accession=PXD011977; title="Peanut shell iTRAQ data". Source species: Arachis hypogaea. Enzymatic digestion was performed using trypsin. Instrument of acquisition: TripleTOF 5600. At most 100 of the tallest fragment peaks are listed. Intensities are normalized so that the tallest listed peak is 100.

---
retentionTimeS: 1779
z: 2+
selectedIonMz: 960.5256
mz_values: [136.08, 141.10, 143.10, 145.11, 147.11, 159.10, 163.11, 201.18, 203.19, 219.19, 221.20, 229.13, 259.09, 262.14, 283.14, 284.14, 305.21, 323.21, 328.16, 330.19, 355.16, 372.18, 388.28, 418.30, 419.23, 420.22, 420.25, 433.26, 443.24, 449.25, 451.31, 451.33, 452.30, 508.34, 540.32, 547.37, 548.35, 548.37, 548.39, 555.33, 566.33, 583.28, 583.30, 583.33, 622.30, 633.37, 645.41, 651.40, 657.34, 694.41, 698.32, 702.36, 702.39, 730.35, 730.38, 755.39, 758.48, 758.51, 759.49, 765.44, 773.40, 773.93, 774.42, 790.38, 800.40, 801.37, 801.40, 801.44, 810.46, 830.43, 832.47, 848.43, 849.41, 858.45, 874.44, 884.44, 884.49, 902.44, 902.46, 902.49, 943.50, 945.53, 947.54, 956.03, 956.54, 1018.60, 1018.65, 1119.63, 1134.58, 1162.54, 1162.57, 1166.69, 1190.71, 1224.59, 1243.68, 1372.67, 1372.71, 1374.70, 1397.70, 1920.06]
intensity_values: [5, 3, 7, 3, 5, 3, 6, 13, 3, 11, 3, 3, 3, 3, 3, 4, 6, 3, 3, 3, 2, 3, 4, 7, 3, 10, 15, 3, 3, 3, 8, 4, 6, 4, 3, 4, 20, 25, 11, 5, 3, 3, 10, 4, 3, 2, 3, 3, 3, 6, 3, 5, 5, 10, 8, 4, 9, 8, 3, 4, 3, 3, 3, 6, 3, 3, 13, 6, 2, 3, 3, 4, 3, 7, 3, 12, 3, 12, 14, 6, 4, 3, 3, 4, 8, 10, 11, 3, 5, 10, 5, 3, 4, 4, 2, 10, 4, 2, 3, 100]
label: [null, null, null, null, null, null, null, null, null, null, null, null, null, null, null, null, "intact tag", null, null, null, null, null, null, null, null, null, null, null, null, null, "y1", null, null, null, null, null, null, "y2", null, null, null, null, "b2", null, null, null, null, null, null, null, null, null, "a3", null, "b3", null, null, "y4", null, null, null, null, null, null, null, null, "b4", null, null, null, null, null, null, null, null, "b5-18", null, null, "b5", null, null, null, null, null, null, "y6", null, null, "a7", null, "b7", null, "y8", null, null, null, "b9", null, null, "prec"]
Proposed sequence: (itraq8)-DYFATPYPLPK(itraq8) (99%)
Mods: an iTRAQ 8-plex tag on the N-terminus and an iTRAQ 8-plex tag on K11
Chemical formula: C79[13C]14H138N18[15N]2O23
Share of listed intensity explained: 37%
Cleavages seen: 7 of 10
Protein match: Aminopeptidase (Ahy_A08g038721, A0A445BU74)